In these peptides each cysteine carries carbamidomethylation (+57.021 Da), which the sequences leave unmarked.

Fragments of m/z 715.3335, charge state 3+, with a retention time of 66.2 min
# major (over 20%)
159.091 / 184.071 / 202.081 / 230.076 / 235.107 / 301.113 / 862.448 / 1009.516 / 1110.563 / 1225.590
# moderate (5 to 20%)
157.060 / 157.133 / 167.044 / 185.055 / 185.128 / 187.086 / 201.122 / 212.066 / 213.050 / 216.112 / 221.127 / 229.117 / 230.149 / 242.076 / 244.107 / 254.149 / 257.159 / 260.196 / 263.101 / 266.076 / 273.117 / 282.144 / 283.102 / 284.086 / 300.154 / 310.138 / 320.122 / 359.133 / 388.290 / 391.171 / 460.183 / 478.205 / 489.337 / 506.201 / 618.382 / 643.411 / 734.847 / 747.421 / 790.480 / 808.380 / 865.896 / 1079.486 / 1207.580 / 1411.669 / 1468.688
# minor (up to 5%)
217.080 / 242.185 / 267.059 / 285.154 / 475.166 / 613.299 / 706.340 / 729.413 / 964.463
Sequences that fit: {"NDAIDFGWDTFDEETKLK": "high"}
PTMs: none | Elemental formula: C96H138N22O34 | Intensity explained: 82% | Cleavages seen: 15 of 17 | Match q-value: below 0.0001 | Taxon: Phaeodactylum tricornutum | Measured neutral mass: 2142.979 Da
Annotation:
int. AI-CO	157.13
imm(W)	159.09
int. AI	185.13
int. ID-CO	201.12
a2	202.08
b2-H2O	212.07
b2-NH3	213.05
int. GW-CO	216.11
int. DT	217.08
int. ID	229.12
b2	230.08
int. TK	230.15
int. DF-CO	235.11
y2-H2O	242.19
int. GW	244.11
y2	260.20
int. DF	263.10
a3	273.12
b3-H2O	283.10
b3-NH3	284.09
int. DAI	300.15
b3	301.11
int. DFG	320.12
int. GWD	359.13
y3	388.29
int. GWDT	460.18
int. DEET	475.17
y4	489.34
int. DFGW	506.20
y10²⁺	613.30
y5	618.38
y11²⁺	706.34
y6-H2O	729.41
y12²⁺	734.85
y6	747.42
y13²⁺	808.38
y7	862.45
y14²⁺	865.90
y8	1009.52
y9	1110.56
y10-H2O	1207.58
y10	1225.59
y11	1411.67
y12	1468.69

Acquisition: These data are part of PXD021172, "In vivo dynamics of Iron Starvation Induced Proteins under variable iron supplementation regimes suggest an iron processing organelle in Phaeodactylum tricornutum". Taxon: Phaeodactylum tricornutum. The sample: material: cells. The digesting enzyme was trypsin. Measured on Q Exactive Plus.